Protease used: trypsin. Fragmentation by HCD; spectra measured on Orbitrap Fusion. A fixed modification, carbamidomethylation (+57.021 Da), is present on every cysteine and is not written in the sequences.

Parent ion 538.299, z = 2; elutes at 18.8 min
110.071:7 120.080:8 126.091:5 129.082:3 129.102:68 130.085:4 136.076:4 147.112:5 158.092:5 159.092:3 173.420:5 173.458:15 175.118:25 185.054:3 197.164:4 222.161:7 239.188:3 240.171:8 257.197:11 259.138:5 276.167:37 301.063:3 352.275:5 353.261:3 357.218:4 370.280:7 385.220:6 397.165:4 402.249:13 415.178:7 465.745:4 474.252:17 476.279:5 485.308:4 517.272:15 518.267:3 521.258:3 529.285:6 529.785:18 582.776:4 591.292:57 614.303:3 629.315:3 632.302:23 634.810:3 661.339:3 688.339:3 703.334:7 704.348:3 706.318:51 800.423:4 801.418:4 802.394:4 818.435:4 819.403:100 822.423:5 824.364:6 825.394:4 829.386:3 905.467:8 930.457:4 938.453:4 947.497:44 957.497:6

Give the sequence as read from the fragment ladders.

Precursor m/z 538.299, charge 2+, neutral mass 1074.583 Da.

Take water plus a proton (19.018) as the start and read the y series from the C-terminus:
y1 175.118: +156.100 = R
y2 276.167: +101.049 = T
y4 591.292: +315.125 = possibly E + W (order not shown)
y5 706.318: +115.026 = D
y6 819.403: +113.085 = L/I
y7 947.497: +128.094 = K
Beyond the last y ion, up to the whole peptide (MH+): 128.09 = K

b series, read from the N-terminus, beginning at a proton (1.007):
b2 257.197: +256.190 = tentatively K + K
b3 370.280: +113.083 = L/I
b4 485.308: +115.028 = D
b6 800.423: +315.115 = possibly E + W (order not shown)
(MH+ - H2O) less the final b ion: 257.16 = possibly E + K, or R + T (order not shown)

Sequence with mass gaps: KKLD(315.115 Da)TR. Mass does not tell L from I, so L stands for either.

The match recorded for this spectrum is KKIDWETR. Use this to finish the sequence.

315.115 = WE (calculated 315.122)
Whole peptide: calculated 1074.582 Da, measured 1074.583.

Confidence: 0.99
Peaks accounted for: 819.403 [y6] | 591.292 [y4] | 706.318 [y5] | 947.497 [y7] | 276.167 [y2] | 175.118 [y1] | 529.785 [parent-17^2] | 474.252 [y7^2] | 257.197 [b2] | 240.171 [b2-17] | 370.280 [b3] | 529.285 [parent-18^2] | 158.092 [y1-17] | 352.275 [b3-18] | 259.138 [y2-17] | 485.308 [b4] | 465.745 [y7-17^2] | 930.457 [y7-17] | 800.423 [b6] | 159.092 [Imm-W] | 239.188 [b2-18] | 353.261 [b3-17]